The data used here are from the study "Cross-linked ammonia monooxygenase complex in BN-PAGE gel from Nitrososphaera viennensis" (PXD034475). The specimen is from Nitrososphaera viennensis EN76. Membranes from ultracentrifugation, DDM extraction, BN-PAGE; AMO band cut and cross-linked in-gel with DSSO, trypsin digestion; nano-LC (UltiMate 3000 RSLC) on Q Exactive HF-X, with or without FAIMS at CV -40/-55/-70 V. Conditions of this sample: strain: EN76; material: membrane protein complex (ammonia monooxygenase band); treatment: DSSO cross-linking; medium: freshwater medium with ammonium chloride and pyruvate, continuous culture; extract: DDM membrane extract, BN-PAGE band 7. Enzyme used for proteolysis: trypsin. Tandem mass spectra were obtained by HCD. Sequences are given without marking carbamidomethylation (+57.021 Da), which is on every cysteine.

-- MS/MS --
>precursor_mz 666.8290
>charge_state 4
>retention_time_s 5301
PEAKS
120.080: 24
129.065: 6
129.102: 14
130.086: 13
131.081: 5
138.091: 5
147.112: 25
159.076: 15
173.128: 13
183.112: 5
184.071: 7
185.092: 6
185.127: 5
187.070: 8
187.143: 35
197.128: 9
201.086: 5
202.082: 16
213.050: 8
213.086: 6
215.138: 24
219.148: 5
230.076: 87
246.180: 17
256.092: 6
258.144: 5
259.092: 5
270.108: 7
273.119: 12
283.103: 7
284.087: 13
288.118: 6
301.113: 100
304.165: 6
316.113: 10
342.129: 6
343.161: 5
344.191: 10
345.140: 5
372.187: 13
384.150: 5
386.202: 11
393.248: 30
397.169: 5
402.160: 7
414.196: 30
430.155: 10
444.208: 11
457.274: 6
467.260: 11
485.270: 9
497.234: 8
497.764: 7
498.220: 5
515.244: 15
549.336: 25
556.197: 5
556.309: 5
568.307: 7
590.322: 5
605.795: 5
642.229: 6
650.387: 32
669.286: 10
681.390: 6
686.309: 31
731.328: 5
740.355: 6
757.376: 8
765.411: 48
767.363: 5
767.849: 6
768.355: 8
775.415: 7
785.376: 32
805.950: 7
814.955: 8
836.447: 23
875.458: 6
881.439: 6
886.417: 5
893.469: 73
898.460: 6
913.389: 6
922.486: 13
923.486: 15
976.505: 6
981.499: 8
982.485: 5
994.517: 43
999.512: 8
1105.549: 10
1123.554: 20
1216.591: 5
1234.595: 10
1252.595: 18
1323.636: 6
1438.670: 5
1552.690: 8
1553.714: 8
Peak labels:
147.112: y1 +K
246.180: y2 +V
393.248: y3 +F
197.128: y3(2+)
549.336: y5 +GV
650.387: y6 +T
765.411: y7 +D
836.447: y8 +A
893.469: y9 +G
994.517: y10 +T
497.764: y10(2+)
1123.554: y11 +E
1252.595: y12 +E
1323.636: y13 +A
1438.670: y14 +D
230.076: b2 +ND
301.113: b3 +A
414.196: b4 +I
515.244: b5 +T
686.309: b8 +GGG
785.376: b9 +V
898.460: b10 +L
999.512: b11 +T
129.102: y1-H2O
130.086: y1-NH3
875.458: y9-H2O
976.505: y10-H2O
1105.549: y11-H2O
1234.595: y12-H2O
767.849: y15-H2O(2+)
213.050: b2-NH3
283.103: b3-H2O
284.087: b3-NH3
397.169: b4-NH3
497.234: b5-H2O
498.220: b5-NH3
669.286: b8-NH3
767.363: b9-H2O
768.355: b9-NH3
881.439: b10-NH3
981.499: b11-H2O
982.485: b11-NH3
202.082: a2
273.119: a3
386.202: a4
757.376: a9
129.065: GA internal
131.081: TG-CO internal
159.076: TG internal
185.127: AI internal
187.070: DA internal
187.143: IT-CO internal
201.086: AE internal
215.138: IT internal
258.144: TGV internal
259.092: EE internal
270.108: ETG-H2O internal
288.118: ETG internal
304.165: GVF internal
316.113: DAE internal
343.161: IND internal
345.140: TGAD internal
430.155: NDAE internal
444.208: TIND internal
120.080: imm. F
Top hit: NDAITGGGVLTINDAEETGADTGVFVK
Posterior probability: 99%
PTMs: none
Backbone bonds with an ion: 21 of 26
Protein match: Uncharacterized protein (NVIE_016740, A0A060HS03)
Residues: 757-783
Neutral mass: 2663.287 Da